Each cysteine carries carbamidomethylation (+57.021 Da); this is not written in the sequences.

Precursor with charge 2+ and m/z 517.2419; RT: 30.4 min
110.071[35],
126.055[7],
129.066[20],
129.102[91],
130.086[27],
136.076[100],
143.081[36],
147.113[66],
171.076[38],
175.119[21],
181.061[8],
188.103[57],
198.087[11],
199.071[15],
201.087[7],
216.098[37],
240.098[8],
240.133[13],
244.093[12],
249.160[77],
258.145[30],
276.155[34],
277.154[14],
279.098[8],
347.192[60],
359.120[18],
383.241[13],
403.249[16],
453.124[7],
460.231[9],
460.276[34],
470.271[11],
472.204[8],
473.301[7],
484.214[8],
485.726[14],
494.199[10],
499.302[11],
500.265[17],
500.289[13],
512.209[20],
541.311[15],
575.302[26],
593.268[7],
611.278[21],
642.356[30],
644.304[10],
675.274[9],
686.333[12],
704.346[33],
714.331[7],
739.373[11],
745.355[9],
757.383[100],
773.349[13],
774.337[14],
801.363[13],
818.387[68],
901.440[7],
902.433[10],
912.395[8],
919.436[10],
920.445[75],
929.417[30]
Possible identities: {"NTNEDIAEK": "confident"}
Molecular formula: C41H68N12O19
Theoretical neutral mass: 1032.4724 Da
Bond coverage: 8 of 8
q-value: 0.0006
Protein: Glycinin G4 (GY4, P02858)
Position in protein: 243-251
Measured neutral mass: 1032.469 Da
Peptide ends: one end was not made by the enzyme
Order taken from the database: none
Ions assigned:
mz,ion
129.10,y(1)-H2O
818.39,y(7)
147.11,y(1)
347.19,y(3)
188.10,a(2)
216.10,b(2)
276.16,y(2)
460.28,y(4)
704.35,y(6)
258.15,y(2)-H2O
130.09,y(1)-NH3
575.30,y(5)
359.12,internal-NED
199.07,b(2)-NH3
801.36,y(7)-NH3
686.33,y(6)-H2O
198.09,b(2)-H2O
919.44,y(8)
472.20,internal-NEDI

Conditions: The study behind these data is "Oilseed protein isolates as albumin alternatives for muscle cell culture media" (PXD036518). Proteolytic enzyme: trypsin. Fragmentation was carried out by HCD, with Orbitrap Exploris 480 as the instrument.